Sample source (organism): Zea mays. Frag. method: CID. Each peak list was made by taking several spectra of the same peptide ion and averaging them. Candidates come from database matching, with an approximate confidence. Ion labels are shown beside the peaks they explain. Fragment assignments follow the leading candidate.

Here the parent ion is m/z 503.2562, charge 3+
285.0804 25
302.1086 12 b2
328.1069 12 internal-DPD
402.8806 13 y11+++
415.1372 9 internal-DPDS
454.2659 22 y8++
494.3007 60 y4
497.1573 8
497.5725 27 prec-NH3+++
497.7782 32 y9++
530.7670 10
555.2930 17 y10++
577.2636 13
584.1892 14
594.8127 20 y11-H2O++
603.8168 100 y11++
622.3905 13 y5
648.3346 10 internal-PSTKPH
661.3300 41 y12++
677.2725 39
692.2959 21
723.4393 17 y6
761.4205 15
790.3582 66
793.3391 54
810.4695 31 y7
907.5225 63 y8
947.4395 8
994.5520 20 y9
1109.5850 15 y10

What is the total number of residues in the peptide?
Residues: 13.

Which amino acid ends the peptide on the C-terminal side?
Lysine, written K.

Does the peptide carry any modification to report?
None to report.

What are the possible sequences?
* WDPDSPSTKPHLK 99%